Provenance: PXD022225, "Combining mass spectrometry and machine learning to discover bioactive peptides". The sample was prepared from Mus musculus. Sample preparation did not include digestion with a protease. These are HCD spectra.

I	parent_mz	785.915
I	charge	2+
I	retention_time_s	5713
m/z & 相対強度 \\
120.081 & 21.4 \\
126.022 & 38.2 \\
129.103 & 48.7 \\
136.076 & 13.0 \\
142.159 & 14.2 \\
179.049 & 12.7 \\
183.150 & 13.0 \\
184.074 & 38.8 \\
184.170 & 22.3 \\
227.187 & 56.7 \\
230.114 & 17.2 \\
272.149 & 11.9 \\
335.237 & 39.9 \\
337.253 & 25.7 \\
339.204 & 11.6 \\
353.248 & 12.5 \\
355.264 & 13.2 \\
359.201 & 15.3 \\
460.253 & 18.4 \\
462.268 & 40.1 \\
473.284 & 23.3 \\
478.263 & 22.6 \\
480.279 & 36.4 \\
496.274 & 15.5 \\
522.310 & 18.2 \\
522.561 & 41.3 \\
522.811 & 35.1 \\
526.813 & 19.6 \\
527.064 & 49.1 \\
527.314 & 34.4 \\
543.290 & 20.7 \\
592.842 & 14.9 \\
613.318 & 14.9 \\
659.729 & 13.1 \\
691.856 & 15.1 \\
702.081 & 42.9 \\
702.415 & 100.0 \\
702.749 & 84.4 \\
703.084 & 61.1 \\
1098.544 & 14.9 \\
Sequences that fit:
1. (+42.01)-AGSELRAELEQRLG (prob. 60%)
Marked peaks:
230.114  a3
473.284  y4
592.842  y10(2+)
691.856  b12(2+)
1098.544  b10